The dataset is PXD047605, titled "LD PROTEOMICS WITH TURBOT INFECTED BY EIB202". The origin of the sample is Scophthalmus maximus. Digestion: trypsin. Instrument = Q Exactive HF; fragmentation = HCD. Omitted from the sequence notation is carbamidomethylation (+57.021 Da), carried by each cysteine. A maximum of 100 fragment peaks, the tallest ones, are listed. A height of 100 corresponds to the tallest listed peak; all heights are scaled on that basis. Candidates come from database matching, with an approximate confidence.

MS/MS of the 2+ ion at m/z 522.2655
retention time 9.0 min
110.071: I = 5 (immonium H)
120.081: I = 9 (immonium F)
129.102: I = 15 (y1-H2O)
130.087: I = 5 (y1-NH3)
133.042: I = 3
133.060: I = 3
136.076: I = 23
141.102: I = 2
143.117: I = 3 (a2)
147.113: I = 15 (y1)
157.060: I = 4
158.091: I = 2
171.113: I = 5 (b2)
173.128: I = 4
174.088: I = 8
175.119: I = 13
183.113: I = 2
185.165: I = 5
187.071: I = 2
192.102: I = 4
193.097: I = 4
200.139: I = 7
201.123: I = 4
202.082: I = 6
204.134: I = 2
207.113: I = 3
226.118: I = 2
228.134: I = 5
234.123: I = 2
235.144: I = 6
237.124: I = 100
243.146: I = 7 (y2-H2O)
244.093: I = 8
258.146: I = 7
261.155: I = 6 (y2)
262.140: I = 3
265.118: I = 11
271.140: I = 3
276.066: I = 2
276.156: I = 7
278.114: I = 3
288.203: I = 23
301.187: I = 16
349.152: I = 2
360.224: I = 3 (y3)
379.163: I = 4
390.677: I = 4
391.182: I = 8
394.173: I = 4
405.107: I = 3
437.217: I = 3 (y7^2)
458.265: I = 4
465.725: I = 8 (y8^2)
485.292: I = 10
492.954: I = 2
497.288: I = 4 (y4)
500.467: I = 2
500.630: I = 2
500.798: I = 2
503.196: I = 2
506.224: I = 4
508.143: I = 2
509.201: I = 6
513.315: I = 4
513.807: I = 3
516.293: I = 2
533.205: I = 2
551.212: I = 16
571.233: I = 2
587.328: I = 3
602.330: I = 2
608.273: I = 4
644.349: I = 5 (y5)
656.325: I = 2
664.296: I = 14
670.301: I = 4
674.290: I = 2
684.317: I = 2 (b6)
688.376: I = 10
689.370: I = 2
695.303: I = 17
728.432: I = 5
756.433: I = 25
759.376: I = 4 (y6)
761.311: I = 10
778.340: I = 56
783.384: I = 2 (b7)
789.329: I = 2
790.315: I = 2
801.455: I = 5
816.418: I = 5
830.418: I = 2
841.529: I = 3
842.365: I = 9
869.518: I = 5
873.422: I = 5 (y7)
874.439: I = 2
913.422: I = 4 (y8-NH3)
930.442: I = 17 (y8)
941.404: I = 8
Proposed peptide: LGNDFHVNK
Chance of being right: 90%
PTMs: none
Elemental formula: C46H70N14O14
Explained intensity: 18%
Backbone bonds with an ion: 8 of 8
Measured neutral mass: 1042.516 Da
Residues whose order the peaks leave open: none
Probably co-isolated: DQITAGNAVR, 2+, precursor 522.78. Ions: 175.12 (y1); 244.09 (b2); 516.29 (y5); 587.33 (y6); 688.38 (y7); 801.46 (y8)